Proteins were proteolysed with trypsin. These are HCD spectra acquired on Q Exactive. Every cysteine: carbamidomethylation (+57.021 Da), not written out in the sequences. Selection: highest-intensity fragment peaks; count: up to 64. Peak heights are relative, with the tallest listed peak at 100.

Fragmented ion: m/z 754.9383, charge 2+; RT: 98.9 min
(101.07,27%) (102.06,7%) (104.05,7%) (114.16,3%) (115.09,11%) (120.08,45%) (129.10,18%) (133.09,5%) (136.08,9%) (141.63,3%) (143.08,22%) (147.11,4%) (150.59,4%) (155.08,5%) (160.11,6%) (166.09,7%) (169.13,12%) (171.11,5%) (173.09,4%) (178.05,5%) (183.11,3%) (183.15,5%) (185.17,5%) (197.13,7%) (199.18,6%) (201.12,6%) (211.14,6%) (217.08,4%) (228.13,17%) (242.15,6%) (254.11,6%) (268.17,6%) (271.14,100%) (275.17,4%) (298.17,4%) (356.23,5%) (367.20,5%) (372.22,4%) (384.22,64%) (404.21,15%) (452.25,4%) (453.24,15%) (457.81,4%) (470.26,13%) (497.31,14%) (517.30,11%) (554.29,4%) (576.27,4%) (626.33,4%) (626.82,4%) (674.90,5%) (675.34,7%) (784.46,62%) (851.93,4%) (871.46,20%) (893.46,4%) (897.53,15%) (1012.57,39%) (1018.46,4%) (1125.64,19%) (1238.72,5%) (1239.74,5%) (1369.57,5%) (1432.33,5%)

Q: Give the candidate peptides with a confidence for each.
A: [Carbamyl]-VQLLDLPGIIEGAK, probability 90%

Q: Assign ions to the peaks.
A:
| m/z | ion |
|---|---|
| 101.07 | immonium Q |
| 102.06 | immonium E |
| 115.09 | a1 |
| 129.10 | y1-H2O |
| 143.08 | b1 |
| 147.11 | y1 |
| 155.08 | int(PG) |
| 171.11 | int(GI) |
| 183.15 | int(LP-CO) |
| 201.12 | y2-NH3 |
| 211.14 | int(LP) |
| 242.15 | int(QL) |
| 254.11 | b2-NH3 |
| 268.17 | int(LPG) |
| 271.14 | b2 |
| 275.17 | y3 |
| 356.23 | a3 |
| 367.20 | b3-NH3 |
| 384.22 | b3 |
| 404.21 | y4 |
| 470.26 | int(QLLD) |
| 497.31 | b4 |
| 517.30 | y5 |
| 674.90 | y13-H2O++ |
| 784.46 | y8 |
| 897.53 | y9 |
| 1012.57 | y10 |
| 1125.64 | y11 |

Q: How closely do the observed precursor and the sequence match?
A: That is an error of +0.7 ppm, since the calculated m/z is 754.9378.

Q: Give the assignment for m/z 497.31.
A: The m/z 497.31 peak is b4, meaning the first 4 residues (VQLL), charge 1+.

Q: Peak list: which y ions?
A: y1, y3, y4, y5, y8, y9, y10 and y11.